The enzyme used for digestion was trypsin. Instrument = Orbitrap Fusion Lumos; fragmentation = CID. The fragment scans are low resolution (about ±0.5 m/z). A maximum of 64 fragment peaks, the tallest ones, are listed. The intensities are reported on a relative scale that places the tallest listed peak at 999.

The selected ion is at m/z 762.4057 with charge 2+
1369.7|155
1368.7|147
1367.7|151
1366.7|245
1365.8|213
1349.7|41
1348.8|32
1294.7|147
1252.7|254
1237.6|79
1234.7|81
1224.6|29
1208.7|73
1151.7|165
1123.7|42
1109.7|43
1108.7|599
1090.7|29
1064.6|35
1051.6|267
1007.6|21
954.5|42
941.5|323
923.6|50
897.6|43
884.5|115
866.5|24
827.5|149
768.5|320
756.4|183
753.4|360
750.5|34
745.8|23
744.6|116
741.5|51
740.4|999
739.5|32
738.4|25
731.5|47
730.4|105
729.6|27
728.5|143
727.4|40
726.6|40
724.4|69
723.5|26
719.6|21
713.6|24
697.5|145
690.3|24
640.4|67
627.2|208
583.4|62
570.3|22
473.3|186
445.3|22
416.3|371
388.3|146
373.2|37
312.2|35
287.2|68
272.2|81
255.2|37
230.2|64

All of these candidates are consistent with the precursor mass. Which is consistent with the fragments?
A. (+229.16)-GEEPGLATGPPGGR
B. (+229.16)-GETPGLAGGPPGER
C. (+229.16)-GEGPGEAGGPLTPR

Answer C: (+229.16)-GEGPGEAGGPLTPR. The b and y ions that match come to 5 for A, 7 for B and 23 for C.

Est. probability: 99%
Peak identities:
| m/z | ion |
|---|---|
| 255.2 | y2-NH3 |
| 272.2 | y2 |
| 287.2 | b1 |
| 373.2 | y3 |
| 388.3 | a2 |
| 416.3 | b2 |
| 445.3 | a3 |
| 473.3 | b3 |
| 570.3 | b4 |
| 583.4 | y5 |
| 640.4 | y6 |
| 697.5 | y7 |
| 728.5 | a6 |
| 738.4 | b6-H2O |
| 750.5 | y8-H2O |
| 753.4 | p-H2O^2 |
| 756.4 | b6 |
| 768.5 | y8 |
| 827.5 | b7 |
| 866.5 | b8-H2O |
| 884.5 | b8 |
| 897.6 | y9 |
| 923.6 | b9-H2O |
| 941.5 | b9 |
| 954.5 | y10 |
| 1051.6 | y11 |
| 1090.7 | y12-H2O |
| 1108.7 | y12 |
| 1109.7 | y12 13C |
| 1123.7 | a11 |
| 1151.7 | b11 |
| 1224.6 | a12 |
| 1234.7 | b12-H2O |
| 1237.6 | y13 |
| 1252.7 | b12 |
| 1349.7 | b13 |